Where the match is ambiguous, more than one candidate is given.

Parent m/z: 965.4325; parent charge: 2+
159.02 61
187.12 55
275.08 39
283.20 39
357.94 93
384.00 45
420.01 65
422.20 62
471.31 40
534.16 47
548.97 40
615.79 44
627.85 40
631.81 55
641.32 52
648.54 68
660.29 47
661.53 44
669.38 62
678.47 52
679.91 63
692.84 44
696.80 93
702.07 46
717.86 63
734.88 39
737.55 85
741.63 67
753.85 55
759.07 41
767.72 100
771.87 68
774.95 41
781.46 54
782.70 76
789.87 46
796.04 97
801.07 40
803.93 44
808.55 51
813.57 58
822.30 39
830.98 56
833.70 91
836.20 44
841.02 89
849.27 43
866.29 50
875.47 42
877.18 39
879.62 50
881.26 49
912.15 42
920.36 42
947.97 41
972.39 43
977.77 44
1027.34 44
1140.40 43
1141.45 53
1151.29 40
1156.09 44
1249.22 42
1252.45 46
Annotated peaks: 420.01 y3, 548.97 y4, 841.02 y6, 912.15 y7, 1027.34 y8, 1140.40 y9, 679.91 y11++, 357.94 b4, 1252.45 b12, 159.02 a2
Candidates, best first: {"DAGNITM[+15.9949]AIDAYEEC[+57.0215]LK": 0.99}
Mods: oxidation on M7 and carbamidomethylation on C15
Molecular formula: C80H128N20O31S2
Monoisotopic mass: 1928.8496 Da
Cleavages seen: 9 of 16
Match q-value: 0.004
Precursor neutral mass: 1928.850 Da
Order taken from the database: D1-N4, I5-T6, M7-A8, C15-K17

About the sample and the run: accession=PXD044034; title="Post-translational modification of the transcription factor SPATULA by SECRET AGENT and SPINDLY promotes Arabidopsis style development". Sample species: Arabidopsis thaliana. Cleavage enzyme: trypsin. Tandem mass spectra were obtained on Orbitrap Fusion by means of HCD fragmentation. Fragment masses are of low resolution, good to about 0.5 m/z.